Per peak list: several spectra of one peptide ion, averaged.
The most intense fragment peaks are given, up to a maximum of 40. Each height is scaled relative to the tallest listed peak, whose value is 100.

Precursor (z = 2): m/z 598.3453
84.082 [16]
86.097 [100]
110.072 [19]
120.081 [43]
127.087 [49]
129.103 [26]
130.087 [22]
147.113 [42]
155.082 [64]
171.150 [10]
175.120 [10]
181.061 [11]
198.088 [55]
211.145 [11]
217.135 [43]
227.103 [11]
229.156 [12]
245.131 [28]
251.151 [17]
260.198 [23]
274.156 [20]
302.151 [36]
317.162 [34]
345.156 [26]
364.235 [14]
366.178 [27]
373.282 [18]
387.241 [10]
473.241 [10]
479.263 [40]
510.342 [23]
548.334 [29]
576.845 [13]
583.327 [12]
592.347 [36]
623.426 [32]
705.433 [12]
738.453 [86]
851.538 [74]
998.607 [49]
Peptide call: [Carbamyl]-GPFIDLHLLK (very high, 99%)
Formula: C57H90N14O14
Monoisotopic mass: 1194.6761 Da
Explained intensity: 74%
Backbone bonds with an ion: 9 of 9
Protein's organism: Escherichia coli
Order not shown by the fragments: none
Peaks accounted for:
84.082 [16] [immonium K-NH3]
86.097 [100] [immonium L/I]
110.072 [19] [immonium H]
120.081 [43] [immonium F]
127.087 [49] [n/a]
129.103 [26] [y1-H2O]
130.087 [22] [y1-NH3]
147.113 [42] [y1]
155.082 [64] [n/a]
171.150 [10] [n/a]
175.120 [10] [n/a]
181.061 [11] [n/a]
198.088 [55] [b2]
211.145 [11] [n/a]
217.135 [43] [int. PF-CO]
227.103 [11] [n/a]
229.156 [12] [n/a]
245.131 [28] [int. PF]
251.151 [17] [int. LH]
260.198 [23] [y2]
274.156 [20] [n/a]
302.151 [36] [n/a]
317.162 [34] [a3]
345.156 [26] [b3]
364.235 [14] [int. LHL]
366.178 [27] [int. DLH]
373.282 [18] [y3]
387.241 [10] [n/a]
473.241 [10] [int. PFID]
479.263 [40] [int. IDLH]
510.342 [23] [y4]
548.334 [29] [y9++]
576.845 [13] [n/a]
583.327 [12] [n/a]
592.347 [36] [n/a]
623.426 [32] [y5]
705.433 [12] [n/a]
738.453 [86] [y6]
851.538 [74] [y7]
998.607 [49] [y8]

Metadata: Sample from Escherichia coli. These are HCD spectra.